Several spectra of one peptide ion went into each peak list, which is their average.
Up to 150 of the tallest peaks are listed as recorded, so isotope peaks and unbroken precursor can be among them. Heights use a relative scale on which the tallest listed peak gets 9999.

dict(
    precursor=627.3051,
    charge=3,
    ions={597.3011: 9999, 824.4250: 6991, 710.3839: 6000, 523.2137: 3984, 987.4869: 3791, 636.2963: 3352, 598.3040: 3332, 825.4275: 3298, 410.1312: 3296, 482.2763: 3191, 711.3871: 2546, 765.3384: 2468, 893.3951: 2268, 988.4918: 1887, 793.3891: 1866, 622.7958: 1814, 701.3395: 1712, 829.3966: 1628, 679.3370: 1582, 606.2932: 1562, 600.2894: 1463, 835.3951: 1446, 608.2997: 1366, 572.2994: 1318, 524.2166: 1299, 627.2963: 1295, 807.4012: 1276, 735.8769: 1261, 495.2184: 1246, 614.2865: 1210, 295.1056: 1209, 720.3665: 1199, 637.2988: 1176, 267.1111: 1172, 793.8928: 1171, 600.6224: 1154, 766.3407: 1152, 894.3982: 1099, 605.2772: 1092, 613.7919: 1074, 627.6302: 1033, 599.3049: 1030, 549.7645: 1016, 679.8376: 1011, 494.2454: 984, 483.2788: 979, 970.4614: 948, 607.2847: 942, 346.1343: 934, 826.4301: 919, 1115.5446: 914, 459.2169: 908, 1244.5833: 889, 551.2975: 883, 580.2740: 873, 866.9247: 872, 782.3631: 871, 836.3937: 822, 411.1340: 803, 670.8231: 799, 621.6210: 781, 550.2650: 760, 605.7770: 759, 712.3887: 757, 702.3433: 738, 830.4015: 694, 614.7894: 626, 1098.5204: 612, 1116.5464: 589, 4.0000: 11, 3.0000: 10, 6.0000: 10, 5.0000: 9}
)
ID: M(ox)FDLIEQYNLN(deam)GHIR (99%)
Modified residues: oxidation on M1 and deamidation on N11
Molecular formula: C83H126N22O26S
Share of listed intensity explained: 89%
Backbone bonds with an ion: 11 of 14
Species: Zea mays
Residues whose order the peaks leave open: G12-R15
Fragment ions: y4 (482.2763), y5 (597.3011), y6 (710.3839), y7 (824.4250), y8 (987.4869), y8^2+ (494.2454), y9 (1115.5446), y10 (1244.5833), y10^2+ (622.7958), y11^2+ (679.3370), y12^2+ (735.8769), y13^2+ (793.3891), y14^2+ (866.9247), b2 (295.1056), b3 (410.1312), b4 (523.2137), b5 (636.2963), b6 (765.3384), b7 (893.3951), y5-17 (580.2740), y7-17 (807.4012), y8-17 (970.4614), y9-17 (1098.5204), y9-17^2+ (549.7645), y10-18^2+ (613.7919), y10-17^2+ (614.2865), y11-17^2+ (670.8231), b3-64 (346.1343), b4-64 (459.2169), b5-64 (572.2994), b6-64 (701.3395), b7-64 (829.3966), a2 (267.1111), a4 (495.2184), a5 (608.2997), p-17^3+ (621.6210), p^3+ (627.2963), b3 M+1 (411.1340), y4 M+1 (483.2788), b4 M+1 (524.2166), y9-17^2+ M+1 (550.2650), y5 M+1 (598.3040), y5 M+2 (599.3049), y10-17^2+ M+1 (614.7894), p^3+ M+1 (627.6302), b5 M+1 (637.2988), y11^2+ M+1 (679.8376), b6-64 M+1 (702.3433), y6 M+1 (711.3871), y6 M+2 (712.3887), b6 M+1 (766.3407), y13^2+ M+1 (793.8928), y7 M+1 (825.4275), y7 M+2 (826.4301), b7-64 M+1 (830.4015), b7 M+1 (894.3982), y8 M+1 (988.4918), y9 M+1 (1116.5464)

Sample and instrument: Sample source (organism): Zea mays. Fragmented by CID.